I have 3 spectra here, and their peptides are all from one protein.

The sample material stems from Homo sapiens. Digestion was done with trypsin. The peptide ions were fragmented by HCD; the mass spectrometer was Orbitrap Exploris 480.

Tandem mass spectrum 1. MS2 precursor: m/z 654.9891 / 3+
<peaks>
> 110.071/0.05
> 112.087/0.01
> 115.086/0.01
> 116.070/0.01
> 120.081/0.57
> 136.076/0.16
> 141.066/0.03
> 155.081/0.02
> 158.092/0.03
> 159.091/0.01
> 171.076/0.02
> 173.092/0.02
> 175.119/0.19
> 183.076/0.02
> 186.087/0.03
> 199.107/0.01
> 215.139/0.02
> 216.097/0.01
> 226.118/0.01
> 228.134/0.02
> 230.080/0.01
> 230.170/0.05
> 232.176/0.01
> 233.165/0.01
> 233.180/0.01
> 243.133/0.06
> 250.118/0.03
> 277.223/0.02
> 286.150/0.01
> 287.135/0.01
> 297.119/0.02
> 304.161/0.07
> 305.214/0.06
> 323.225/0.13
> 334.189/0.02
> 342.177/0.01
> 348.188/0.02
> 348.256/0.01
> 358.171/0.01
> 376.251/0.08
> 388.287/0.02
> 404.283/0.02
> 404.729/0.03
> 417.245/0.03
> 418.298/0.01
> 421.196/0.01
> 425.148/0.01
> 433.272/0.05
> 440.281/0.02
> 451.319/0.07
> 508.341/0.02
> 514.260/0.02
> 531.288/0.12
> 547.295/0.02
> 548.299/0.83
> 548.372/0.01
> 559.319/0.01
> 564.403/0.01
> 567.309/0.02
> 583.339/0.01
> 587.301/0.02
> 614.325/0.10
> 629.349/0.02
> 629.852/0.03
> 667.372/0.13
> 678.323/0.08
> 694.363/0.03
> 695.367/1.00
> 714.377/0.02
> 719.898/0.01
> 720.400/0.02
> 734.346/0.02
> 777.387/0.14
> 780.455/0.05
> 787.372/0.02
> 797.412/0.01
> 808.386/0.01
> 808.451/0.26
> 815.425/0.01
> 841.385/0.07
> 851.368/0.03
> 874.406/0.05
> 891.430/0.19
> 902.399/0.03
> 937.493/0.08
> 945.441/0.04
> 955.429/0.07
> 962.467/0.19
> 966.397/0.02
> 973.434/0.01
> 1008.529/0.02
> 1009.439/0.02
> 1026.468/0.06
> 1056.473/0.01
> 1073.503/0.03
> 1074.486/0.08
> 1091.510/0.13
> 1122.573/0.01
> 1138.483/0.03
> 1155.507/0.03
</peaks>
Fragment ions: 112.087 = immonium R-NH3, 120.081 = immonium F, 136.076 = immonium Y, 158.092 = y(1)-NH3, 175.119 = y(1), 186.087 = internal AN, 215.139 = internal LE-CO, 228.134 = internal NL, 243.133 = internal LE, 286.150 = y(2)-H2O, 287.135 = y(2)-NH3, 304.161 = y(2), 305.214 = whole tag, 348.256 = a(1), 376.251 = b(1), 417.245 = y(3), 421.196 = y(6)^2, 425.148 = internal NYM(+15.99), 433.272 = b(2), 514.260 = y(4)-NH3, 531.288 = y(4), 548.299 = b(3), 614.325 = y(5)-CH4SO, 667.372 = a(4), 678.323 = y(5), 695.367 = b(4), 777.387 = y(6)-CH4SO, 780.455 = a(5), 808.451 = b(5), 841.385 = y(6), 891.430 = y(7)-CH4SO, 937.493 = b(6), 955.429 = y(7), 962.467 = y(8)-CH4SO, 1008.529 = b(7), 1009.439 = y(8)-NH3, 1026.468 = y(8), 1091.510 = y(9)-CH4SO, 1122.573 = b(8), 1138.483 = y(9)-NH3, 1155.507 = y(9)
Likeliest peptide: (+304.21)-AGDFLEANYM(+15.99)NLQ(+0.98)R - 99%

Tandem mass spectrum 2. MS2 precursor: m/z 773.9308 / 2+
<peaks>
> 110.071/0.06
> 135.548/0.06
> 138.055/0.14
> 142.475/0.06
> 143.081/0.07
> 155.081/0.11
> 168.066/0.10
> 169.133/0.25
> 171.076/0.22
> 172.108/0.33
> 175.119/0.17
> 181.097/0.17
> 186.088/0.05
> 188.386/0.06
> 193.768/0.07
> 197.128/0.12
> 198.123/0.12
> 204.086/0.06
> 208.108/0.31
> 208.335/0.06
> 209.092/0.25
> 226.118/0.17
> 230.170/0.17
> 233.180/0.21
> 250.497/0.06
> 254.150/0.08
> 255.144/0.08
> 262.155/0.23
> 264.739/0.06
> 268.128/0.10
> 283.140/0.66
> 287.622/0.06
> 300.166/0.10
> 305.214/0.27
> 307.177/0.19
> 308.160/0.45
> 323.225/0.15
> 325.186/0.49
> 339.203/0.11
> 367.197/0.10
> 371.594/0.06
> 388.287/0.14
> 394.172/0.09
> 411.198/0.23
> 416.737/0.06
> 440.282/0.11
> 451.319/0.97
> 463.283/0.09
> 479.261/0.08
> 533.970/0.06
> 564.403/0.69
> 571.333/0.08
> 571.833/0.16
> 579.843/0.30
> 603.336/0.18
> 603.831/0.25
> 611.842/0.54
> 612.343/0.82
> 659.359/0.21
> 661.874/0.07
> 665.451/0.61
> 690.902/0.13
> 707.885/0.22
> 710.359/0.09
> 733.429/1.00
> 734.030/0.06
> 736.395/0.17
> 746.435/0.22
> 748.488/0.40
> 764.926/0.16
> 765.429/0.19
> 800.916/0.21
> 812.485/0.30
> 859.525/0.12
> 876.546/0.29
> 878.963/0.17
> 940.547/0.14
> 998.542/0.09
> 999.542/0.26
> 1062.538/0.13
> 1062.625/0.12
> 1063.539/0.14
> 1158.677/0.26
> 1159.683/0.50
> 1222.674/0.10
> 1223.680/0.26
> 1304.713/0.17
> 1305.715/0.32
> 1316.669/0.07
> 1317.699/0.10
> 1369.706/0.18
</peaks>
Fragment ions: 198.123 = a(2), 208.108 = b(2)-H2O, 209.092 = b(2)-NH3, 226.118 = b(2), 254.150 = internal VPG, 283.140 = internal PGQ, 305.214 = whole tag, 307.177 = b(3)-H2O, 308.160 = b(3)-NH3, 325.186 = b(3), 411.198 = internal PGQQ, 451.319 = y(1), 479.261 = b(5), 564.403 = y(2), 579.843 = y(8)-CH4SO^2, 611.842 = y(8)^2, 665.451 = y(3), 748.488 = y(4)-CH4SO, 764.926 = parent-H2O^2, 765.429 = parent-H2O^2+i, 812.485 = y(4), 876.546 = y(5)-CH4SO, 940.547 = y(5), 1158.677 = y(8)-CH4SO, 1222.674 = y(8), 1304.713 = y(9)-NH3
Likeliest peptide: QPVPGQQM(+15.99)TLK(+304.21) - 99%

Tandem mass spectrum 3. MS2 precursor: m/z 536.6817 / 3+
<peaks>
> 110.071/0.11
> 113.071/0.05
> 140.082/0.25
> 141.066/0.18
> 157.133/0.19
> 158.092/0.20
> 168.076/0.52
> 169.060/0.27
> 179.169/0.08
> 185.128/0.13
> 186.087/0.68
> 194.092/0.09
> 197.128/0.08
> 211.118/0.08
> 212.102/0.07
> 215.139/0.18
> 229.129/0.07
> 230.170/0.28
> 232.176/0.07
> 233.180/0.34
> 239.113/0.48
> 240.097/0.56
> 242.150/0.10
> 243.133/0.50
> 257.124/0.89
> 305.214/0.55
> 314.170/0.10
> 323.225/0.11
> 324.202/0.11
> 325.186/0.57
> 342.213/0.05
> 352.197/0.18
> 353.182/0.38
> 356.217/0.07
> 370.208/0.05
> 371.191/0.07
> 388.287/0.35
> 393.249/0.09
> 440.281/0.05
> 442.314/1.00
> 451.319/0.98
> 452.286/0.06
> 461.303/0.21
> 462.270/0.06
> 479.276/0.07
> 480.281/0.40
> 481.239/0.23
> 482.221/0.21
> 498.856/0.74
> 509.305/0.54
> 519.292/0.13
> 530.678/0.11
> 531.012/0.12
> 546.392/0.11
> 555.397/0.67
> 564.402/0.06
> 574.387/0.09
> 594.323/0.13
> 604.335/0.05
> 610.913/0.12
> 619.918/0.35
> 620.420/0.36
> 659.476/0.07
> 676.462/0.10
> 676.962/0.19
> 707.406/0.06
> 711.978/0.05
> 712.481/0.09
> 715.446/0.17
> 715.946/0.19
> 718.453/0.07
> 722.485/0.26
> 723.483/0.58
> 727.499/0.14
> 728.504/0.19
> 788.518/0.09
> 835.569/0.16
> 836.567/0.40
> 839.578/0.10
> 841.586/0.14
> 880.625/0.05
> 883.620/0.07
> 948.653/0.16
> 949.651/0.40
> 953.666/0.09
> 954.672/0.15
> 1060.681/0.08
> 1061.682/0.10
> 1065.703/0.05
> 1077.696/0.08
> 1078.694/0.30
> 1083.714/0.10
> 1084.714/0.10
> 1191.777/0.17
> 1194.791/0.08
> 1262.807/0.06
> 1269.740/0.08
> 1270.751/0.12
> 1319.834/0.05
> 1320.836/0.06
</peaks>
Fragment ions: 157.133 = internal AL-CO, 158.092 = a(2), 168.076 = b(2)-H2O, 169.060 = b(2)-NH3, 185.128 = internal AL, 186.087 = b(2), 215.139 = internal LE-CO, 229.129 = a(3), 239.113 = b(3)-H2O, 240.097 = b(3)-NH3, 242.150 = internal GAL, 243.133 = internal LE, 257.124 = b(3), 305.214 = whole tag, 314.170 = internal ALE, 342.213 = a(4), 352.197 = b(4)-H2O, 353.182 = b(4)-NH3, 356.217 = internal LEL, 370.208 = b(4), 371.191 = internal GALE, 442.314 = y(2)^2, 451.319 = y(1), 481.239 = b(5)-H2O, 482.221 = b(5)-NH3, 498.856 = y(3)^2, 530.678 = parent-H2O^3, 531.012 = parent-H2O^3+i, 546.392 = internal IK(+304.21), 555.397 = y(4)^2, 594.323 = b(6)-H2O, 610.913 = y(5)-H2O^2, 619.918 = y(5)^2, 620.420 = y(5)^2+i, 659.476 = internal LIK(+304.21), 676.462 = y(6)^2, 707.406 = b(7)-H2O, 711.978 = y(7)^2, 712.481 = y(7)^2+i, 788.518 = internal ELIK(+304.21), 883.620 = y(2)
Likeliest peptide: QGALELIK(+304.21)K(+304.21) - 99%

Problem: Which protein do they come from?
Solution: Complement C3 (C3, P01024).